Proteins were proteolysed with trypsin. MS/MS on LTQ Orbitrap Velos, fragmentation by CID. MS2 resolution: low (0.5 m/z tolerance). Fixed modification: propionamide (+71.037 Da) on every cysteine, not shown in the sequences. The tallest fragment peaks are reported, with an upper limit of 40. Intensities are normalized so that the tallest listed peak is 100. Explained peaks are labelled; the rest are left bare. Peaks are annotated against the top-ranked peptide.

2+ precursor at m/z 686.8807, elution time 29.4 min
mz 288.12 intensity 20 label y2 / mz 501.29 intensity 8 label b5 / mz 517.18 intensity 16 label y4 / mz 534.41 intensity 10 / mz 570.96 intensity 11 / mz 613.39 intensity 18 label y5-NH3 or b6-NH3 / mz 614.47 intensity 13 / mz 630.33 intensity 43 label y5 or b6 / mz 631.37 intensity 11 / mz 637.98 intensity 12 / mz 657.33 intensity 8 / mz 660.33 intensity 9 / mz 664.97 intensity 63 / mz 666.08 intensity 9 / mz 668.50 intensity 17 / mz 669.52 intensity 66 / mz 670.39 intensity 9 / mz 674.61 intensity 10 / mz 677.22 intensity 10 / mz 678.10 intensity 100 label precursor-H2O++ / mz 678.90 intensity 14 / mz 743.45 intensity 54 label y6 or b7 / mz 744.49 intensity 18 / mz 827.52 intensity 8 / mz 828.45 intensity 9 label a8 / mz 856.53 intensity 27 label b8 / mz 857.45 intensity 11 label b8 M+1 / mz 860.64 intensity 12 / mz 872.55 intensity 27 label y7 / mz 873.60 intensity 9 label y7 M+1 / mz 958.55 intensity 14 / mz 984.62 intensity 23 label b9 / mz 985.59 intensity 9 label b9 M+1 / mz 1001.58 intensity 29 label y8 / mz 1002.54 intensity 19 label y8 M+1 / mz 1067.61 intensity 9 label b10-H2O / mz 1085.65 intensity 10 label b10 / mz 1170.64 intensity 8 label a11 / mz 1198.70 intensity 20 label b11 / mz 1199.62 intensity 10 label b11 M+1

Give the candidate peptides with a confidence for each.
GASREEIIQTIR (99%)